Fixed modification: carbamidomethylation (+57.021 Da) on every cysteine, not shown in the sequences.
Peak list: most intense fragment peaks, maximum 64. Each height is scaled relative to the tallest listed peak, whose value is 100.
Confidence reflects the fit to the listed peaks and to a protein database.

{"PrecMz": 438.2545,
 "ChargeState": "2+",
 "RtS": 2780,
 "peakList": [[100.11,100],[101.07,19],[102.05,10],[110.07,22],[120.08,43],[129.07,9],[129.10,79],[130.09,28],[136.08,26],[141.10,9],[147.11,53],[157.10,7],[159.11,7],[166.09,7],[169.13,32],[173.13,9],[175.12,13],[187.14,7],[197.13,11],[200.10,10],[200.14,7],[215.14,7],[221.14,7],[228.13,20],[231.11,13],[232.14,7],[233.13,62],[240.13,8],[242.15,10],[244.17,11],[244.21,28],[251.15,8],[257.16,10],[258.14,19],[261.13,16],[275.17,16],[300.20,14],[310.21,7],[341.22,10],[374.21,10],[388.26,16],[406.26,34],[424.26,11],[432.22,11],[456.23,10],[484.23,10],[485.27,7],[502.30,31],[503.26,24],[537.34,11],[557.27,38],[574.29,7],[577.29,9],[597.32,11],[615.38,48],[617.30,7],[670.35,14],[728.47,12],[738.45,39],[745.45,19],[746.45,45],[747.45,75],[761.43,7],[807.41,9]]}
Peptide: M(ox)LLNLQK
Confidence in the match: 99%
Mods: oxidation on M1
Monoisotopic mass: 874.4946 Da
Matched intensity: 39%
Backbone bonds with an ion: 6 of 6
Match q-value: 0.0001
Source protein: 26S proteasome non-ATPase regulatory subunit 14, putative (EHI_164750, C4M1W8)
Residues: 207-213
Observed mass: 874.494 Da
Order taken from the database: none
Fragment matches:
  147.11 y1 +K
  275.17 y2 +Q
  388.26 y3 +L
  502.30 y4 +N
  615.38 y5 +L
  728.47 y6 +L
  261.13 b2 +M(ox)L
  374.21 b3 +L
  129.10 y1-H2O
  130.09 y1-NH3
  257.16 y2-H2O
  258.14 y2-NH3
  485.27 y4-NH3
  197.13 b2-CH4SO
  310.21 b3-CH4SO
  424.26 b4-CH4SO
  537.34 b5-CH4SO
  233.13 a2
  406.26 parent-CH4SO(2+)
  341.22 internal-LLN
  101.07 imm. Q

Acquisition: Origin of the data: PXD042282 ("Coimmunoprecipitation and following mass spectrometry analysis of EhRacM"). The sample was prepared from Entamoeba histolytica HM-1:IMSS. Recorded for this sample: strain: HM-1:IMSS; material: trophozoites; genotype: empty vector (pEhEx-HA mock); treatment: DSP crosslinking; medium: BIS medium; extract: anti-HA co-immunoprecipitation eluate. Protein cleavage by trypsin. Acquired on Orbitrap Fusion Lumos.